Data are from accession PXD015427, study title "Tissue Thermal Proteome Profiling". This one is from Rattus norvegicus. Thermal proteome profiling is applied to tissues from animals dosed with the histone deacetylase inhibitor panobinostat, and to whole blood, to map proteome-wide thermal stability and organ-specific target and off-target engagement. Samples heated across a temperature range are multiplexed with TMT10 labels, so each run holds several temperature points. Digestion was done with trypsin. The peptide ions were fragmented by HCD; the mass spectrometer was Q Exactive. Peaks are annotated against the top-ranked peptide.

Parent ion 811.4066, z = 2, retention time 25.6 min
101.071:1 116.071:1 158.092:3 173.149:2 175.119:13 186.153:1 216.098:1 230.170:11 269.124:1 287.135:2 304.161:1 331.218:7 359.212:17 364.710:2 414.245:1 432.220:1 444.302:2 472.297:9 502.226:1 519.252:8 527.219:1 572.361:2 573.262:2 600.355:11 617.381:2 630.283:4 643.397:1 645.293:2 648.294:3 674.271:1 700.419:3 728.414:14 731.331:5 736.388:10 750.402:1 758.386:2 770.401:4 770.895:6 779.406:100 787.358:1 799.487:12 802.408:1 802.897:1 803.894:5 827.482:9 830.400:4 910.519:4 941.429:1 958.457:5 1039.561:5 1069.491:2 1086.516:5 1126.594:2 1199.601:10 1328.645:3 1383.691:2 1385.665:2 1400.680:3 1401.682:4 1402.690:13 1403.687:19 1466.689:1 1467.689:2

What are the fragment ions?
- 175.12: y1
- 304.16: y2
- 432.22: y3
- 519.25: y4
- 648.29: y5
- 359.21: b1
- 472.30: b2
- 600.36: b3
- 728.41: b4
- 827.48: b5
- 158.09: y1-NH3
- 287.14: y2-NH3
- 502.23: y4-NH3
- 630.28: y5-H2O
- 731.33: y6-CH4SO
- 830.40: y7-CH4SO
- 958.46: y8-CH4SO
- 1086.52: y9-CH4SO
- 1199.60: y10-CH4SO
- 910.52: b6-CH4SO
- 1039.56: b7-CH4SO
- 1126.59: b8-CH4SO
- 1383.69: b10-CH4SO
- 331.22: a1
- 444.30: a2
- 572.36: a3
- 700.42: a4
- 799.49: a5
- 779.41: prec-CH4SO(2+)
- 802.41: prec-H2O(2+)
- 802.90: prec-NH3(2+)
- 101.07: imm. Q
- 230.17: intact tag

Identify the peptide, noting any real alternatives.
  (tmt)-ELQQVM(ox)ESQER | 99%

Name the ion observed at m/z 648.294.
m/z 648.294 is assigned as y5, that is, the last 5 residues (ESQER), charge 1+.

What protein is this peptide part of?
RCG28487 (Gbp7, A6HW64), residues 511 to 521.

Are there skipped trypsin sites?
Zero.

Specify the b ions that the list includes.
b1, b2, b3, b4 and b5.